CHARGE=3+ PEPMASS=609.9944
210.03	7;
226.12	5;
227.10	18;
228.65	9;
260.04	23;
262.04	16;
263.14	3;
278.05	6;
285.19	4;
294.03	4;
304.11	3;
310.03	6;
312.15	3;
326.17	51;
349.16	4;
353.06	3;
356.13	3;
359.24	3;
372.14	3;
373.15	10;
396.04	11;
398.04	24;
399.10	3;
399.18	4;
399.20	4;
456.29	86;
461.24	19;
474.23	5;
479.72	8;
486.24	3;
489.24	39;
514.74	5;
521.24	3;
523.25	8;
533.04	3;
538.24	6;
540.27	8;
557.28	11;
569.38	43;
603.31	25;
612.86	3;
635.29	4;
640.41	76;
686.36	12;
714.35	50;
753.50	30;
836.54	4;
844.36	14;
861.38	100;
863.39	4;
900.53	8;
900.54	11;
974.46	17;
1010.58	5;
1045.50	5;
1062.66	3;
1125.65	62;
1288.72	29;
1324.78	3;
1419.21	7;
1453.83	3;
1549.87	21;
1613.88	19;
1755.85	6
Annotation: 228.65 (y_4(2+)); 285.19 (y_5(2+)); 312.15 (b_3); 326.17 (int(VPE)); 359.24 (y_3); 373.15 (int(PQM[Oxidation])); 456.29 (y_4); 486.24 (int(PQM[Oxidation]L)); 489.24 (int(PEVY)); 540.27 (b_5); 557.28 (int(PQM[Oxidation]LA)); 569.38 (y_5); 640.41 (y_6); 714.35 (int(PEVYPQ)); 753.50 (y_7); 836.54 (y_8-CH4SO); 900.54 (y_8); 1125.65 (y_10); 1288.72 (y_11); 1549.87 (y_14-CH4SO); 1613.88 (y_14)
Top candidate: DVPEVYPQM[Oxidation]LALPIAR, probability 0.99
Mods: oxidation on M9
Calculated monoisotopic mass: 1826.9601 Da
Precursor error: +0.7 ppm
Backbone bonds with an ion: 10 of 15
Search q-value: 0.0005
From protein: Lon protease homolog, mitochondrial (PIM1, P36775)
Measured neutral mass: 1826.961 Da
Order not fixed by the main ion series: D1-V2, E4-V5, P7-Q8, I14-R16

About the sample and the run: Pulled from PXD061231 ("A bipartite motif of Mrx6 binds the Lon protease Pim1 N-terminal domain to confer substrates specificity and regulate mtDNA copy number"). Taxonomy: Saccharomyces cerevisiae. The sample: material: mitochondria. Enzymatic digestion was performed using trypsin. Run on impact II. Processing: isotope clusters collapsed and converted to charge 1; other peaks left as measured.